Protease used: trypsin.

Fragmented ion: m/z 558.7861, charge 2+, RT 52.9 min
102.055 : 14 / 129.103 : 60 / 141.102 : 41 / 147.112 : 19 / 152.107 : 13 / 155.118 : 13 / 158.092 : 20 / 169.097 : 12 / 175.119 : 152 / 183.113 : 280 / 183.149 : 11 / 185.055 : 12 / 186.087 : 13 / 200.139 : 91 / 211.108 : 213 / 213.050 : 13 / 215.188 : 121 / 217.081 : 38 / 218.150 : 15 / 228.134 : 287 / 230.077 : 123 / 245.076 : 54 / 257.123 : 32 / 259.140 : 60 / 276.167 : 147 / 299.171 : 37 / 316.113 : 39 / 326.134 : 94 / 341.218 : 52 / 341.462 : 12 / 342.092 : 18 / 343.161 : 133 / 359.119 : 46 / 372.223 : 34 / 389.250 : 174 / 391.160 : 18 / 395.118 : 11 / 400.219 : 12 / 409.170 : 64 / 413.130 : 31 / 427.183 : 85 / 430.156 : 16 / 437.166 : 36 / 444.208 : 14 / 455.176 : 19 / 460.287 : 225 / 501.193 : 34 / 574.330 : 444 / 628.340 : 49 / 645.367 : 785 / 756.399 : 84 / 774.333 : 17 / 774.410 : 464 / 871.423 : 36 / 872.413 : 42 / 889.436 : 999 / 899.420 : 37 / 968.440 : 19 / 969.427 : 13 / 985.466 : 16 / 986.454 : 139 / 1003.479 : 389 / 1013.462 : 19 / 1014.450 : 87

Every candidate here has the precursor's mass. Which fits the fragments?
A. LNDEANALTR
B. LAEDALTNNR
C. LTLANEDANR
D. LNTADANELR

LNDEANALTR, listed as A.

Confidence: very strong
Fragment matches:
mz,ion
102.055,immonium E
158.092,y1-NH3
175.119,y1
186.087,int AN
200.139,a2
211.108,b2-NH3
217.081,int DE-CO
228.134,b2
230.077,int ND
245.076,int DE
257.123,int ANA
259.140,y2-NH3
276.167,y2
299.171,int NAL
316.113,int DEA
326.134,b3-NH3
343.161,b3
359.119,int NDE
372.223,y3-NH3
389.250,y3
400.219,int NALT
430.156,int NDEA
455.176,b4-NH3
460.287,y4
574.330,y5
628.340,y6-NH3
645.367,y6
756.399,y7-H2O
774.410,y7
871.423,y8-H2O
872.413,y8-NH3
889.436,y8
985.466,y9-H2O
986.454,y9-NH3
1003.479,y9